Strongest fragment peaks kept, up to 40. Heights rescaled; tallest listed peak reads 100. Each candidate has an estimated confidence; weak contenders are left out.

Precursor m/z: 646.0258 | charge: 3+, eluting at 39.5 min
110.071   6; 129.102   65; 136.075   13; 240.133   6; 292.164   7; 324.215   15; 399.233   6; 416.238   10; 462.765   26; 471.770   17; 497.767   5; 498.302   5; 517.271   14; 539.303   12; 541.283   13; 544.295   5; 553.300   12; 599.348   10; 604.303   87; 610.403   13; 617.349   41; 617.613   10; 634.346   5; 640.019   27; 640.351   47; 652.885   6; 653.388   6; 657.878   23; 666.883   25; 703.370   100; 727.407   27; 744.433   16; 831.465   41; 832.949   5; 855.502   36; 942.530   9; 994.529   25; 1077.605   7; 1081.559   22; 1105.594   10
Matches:
1. [+42.0106]-SIRVTQKSYKVSTSGPR (near certain)
Mods: acetylation on the N-terminus
Formula: C83H142N26O27
Organism: Homo sapiens
Observed mass: 1935.056 Da
Residues the ladder does not order: S1-R3, T13-G15, P16-R17
Interpreted peaks: 136.075 -> Imm-Y; 292.164 -> YK internal; 399.233 -> b3; 416.238 -> y8 2+; 462.765 -> b8-H2O 2+; 471.770 -> b8 2+; 497.767 -> y9 2+; 498.302 -> b4; 517.271 -> y5; 541.283 -> y10 2+; 544.295 -> b9-H2O 2+; 553.300 -> b9 2+; 599.348 -> b5; 604.303 -> y6; 617.349 -> b10 2+; 640.019 -> p-H2O 3+; 640.351 -> p-NH3 3+; 657.878 -> b11-H2O 2+; 666.883 -> b11 2+; 703.370 -> y7; 727.407 -> b6; 831.465 -> y8; 832.949 -> b15 2+; 855.502 -> b7; 942.530 -> b8; 994.529 -> y9; 1077.605 -> a9; 1081.559 -> y10; 1105.594 -> b9

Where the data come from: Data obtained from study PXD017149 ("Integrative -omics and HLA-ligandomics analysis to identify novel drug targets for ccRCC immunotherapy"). Material from Homo sapiens was analysed. HLA class I (W6/32) and class II (Tü39, L243) peptide complexes immunoaffinity purified from tissue; peptides analysed by reversed-phase nanoLC-MS/MS on LTQ Orbitrap, five technical replicates per sample; Proteome Discoverer search, unspecific cleavage, 5% FDR. The sample: material: tumor tissue; clinical group: clear cell renal cell carcinoma; extract: HLA class II peptides (Tü39 and L243 immunoprecipitation). The peptides were analyzed without enzymatic digestion. The mass spectrometer used was LTQ Orbitrap, with HCD as the fragmentation method.